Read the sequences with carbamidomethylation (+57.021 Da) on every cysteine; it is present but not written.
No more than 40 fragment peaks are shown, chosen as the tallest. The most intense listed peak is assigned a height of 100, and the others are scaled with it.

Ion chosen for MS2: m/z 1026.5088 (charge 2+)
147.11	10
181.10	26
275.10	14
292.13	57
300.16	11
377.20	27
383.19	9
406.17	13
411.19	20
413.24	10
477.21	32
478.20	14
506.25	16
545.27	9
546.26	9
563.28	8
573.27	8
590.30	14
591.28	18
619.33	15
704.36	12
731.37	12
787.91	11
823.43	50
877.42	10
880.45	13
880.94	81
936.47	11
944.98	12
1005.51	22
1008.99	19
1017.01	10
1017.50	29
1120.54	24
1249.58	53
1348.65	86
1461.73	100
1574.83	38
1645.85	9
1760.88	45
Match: YQN(+0.98)AIIVEDKEELETEK
Certainty: probable
Formula: C89H142N20O35
Theoretical neutral mass: 2050.9946 Da
Error: +4.1 ppm
Matched intensity: 82%
Bonds covered: 14 of 16
Protein match: 5'-3' exoribonuclease 1 (XRN1, P22147)
Protein positions: 485-501
Protein's organism: Saccharomyces cerevisiae
Order not fixed by the main ion series: T15-E16
Ions assigned:
147.11  y1
275.10  b2-NH3
292.13  b2
300.16  int. N(+0.98)AI
377.20  y3
413.24  int. N(+0.98)AII
478.20  b4
506.25  y4
563.28  a5
573.27  b5-H2O
591.28  b5
619.33  y5
704.36  b6
731.37  y12(2+)
787.91  y13(2+)
823.43  y14(2+)
877.42  y7
880.94  y15(2+)
936.47  y16-NH3(2+)
944.98  y16(2+)
1005.51  y8
1017.50  precursor-H2O(2+)
1120.54  y9
1249.58  y10
1348.65  y11
1461.73  y12
1574.83  y13
1645.85  y14
1760.88  y15

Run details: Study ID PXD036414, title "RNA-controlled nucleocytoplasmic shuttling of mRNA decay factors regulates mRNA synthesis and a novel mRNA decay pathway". The sample originates from Saccharomyces cerevisiae. Conditions of this sample: treatment: anti-FLAG pull-down (bait Xrn1-FLAG); extract: SDS-PAGE in-gel tryptic digest. The protein sample was treated with trypsin for digestion. Mass spectrometer Q Exactive, fragmentation HCD.